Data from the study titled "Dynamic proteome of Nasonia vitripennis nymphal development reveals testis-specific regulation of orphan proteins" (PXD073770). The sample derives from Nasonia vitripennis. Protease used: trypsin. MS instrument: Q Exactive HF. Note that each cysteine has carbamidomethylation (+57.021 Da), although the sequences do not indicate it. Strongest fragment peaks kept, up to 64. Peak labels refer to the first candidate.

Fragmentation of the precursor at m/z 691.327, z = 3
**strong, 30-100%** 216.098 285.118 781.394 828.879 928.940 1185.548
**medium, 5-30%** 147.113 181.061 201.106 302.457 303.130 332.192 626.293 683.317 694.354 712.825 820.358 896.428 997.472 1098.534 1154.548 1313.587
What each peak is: 147.113 [y(1)], 332.192 [y(3)], 694.354 [y(6)], 781.394 [y(7)], 896.428 [y(8)], 997.472 [y(9)], 1185.548 [y(11)], 1313.587 [y(12)], 828.879 [y(15)²⁺], 928.940 [y(17)²⁺], 216.098 [b(2)], 303.130 [b(3)], 712.825 [y(13)-NH3²⁺], 820.358 [y(15)-NH3²⁺], 285.118 [b(3)-H2O]
Rank 1: SQSISQQQSTTDSPQHQGK
Chance of being right: 0.99
PTMs: none
Molecular formula: C82H134N28O35
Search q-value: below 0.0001
Protein: WH1 domain-containing protein (A0A7M7G7H3)
Protein positions: 216-234